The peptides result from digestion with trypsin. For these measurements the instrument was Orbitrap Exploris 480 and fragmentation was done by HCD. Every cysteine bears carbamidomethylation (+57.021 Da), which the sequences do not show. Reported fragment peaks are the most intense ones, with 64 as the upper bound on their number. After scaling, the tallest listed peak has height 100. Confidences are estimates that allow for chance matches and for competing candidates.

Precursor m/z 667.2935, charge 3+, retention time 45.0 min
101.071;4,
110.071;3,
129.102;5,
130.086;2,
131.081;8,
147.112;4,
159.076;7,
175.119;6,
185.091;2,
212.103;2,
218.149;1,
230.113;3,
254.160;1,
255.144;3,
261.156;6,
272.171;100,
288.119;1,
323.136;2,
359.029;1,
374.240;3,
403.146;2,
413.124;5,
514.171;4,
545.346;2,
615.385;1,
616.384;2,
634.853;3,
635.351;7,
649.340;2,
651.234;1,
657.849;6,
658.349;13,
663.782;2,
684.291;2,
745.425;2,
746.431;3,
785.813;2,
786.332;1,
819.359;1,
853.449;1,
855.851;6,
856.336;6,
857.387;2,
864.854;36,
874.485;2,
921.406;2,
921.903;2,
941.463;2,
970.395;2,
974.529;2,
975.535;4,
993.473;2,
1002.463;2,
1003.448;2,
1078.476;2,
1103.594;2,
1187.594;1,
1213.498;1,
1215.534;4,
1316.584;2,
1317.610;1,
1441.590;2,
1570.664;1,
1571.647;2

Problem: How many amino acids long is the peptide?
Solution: Length: 16 residues.

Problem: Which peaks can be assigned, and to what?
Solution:
imm Q: 101.071
imm H: 110.071
a2: 131.081
b2: 159.076
y1: 175.119
y2-H2O: 254.160
y2-NH3: 255.144
y2: 272.171
b3: 288.119
b4: 403.146
HCD internal: 413.124
THCD internal: 514.171
y5: 684.291
b14-H2O^2: 855.851
b14-NH3^2: 856.336
b14^2: 864.854
y14^2: 921.406
y14^2 iso1: 921.903
b9: 1078.476
b10: 1215.534
b11: 1316.584

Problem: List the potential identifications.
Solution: SAEDLQDRYHTHCDPR
ID confidence: 0.99

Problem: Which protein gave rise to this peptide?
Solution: Phospho-2-dehydro-3-deoxyheptonate aldolase (RL2692, Q1MFU2, Rhizobium johnstonii), residues 412 to 427 (shared; other genes: 7).

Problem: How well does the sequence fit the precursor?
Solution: Referenced to the computed m/z of 667.2940, the error is -0.8 ppm.